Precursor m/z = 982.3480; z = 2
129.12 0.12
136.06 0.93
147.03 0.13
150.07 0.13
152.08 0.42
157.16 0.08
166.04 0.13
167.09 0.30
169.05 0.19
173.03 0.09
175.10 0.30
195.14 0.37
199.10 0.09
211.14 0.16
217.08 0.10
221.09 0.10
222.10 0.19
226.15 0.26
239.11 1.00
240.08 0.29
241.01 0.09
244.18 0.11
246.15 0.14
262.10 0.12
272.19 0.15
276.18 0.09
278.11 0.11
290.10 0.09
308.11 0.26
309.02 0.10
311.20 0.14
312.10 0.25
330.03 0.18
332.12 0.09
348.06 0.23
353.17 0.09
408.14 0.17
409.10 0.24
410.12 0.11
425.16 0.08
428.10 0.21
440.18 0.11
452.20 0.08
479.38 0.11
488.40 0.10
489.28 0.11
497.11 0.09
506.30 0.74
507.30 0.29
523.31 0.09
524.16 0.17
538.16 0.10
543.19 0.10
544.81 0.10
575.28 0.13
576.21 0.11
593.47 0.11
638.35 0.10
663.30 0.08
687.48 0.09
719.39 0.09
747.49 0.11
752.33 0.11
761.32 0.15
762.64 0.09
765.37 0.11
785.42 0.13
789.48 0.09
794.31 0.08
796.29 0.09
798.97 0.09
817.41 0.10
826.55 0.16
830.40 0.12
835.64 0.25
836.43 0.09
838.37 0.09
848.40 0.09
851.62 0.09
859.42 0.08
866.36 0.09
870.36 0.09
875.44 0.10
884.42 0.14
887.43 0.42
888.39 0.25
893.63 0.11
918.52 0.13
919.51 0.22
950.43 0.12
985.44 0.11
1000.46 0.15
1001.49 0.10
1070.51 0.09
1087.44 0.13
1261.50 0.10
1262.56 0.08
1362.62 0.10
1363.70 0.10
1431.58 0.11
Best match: THS[+79.9663]TS[+79.9663]SS[+79.9663]IGSGESPFSR, probability 15%; THS[+79.9663]TSSS[+79.9663]IGSGES[+79.9663]PFSR, probability 10%; THS[+79.9663]TSS[+79.9663]S[+79.9663]IGSGESPFSR, probability 10%; THS[+79.9663]TS[+79.9663]SSIGSGES[+79.9663]PFSR, probability 10%
Positional isomers that this scan does not fully resolve.
Neutral mass: 1962.681 Da
Assigned peaks (first sequence): 175.10 -> y1 | 211.14 -> a2 | 221.09 -> b2-H2O | 239.11 -> b2 | 244.18 -> y2-H2O | 262.10 -> y2 | 308.11 -> b3-H3PO4 | 409.10 -> b4-H3PO4 or y3 | 489.28 -> y4-NH3 or b4-H2O | 506.30 -> y4 | 575.28 -> y5-H2O | 663.30 -> b6-H3PO4 | 761.32 -> y7-H2O or b6 | 848.40 -> y8-H2O | 866.36 -> y8 | 1087.44 -> b10-H3PO4

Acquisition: The sample derives from Mus musculus. Run on Orbitrap Fusion Lumos. Fragment m/z values are accurate only to about 0.5.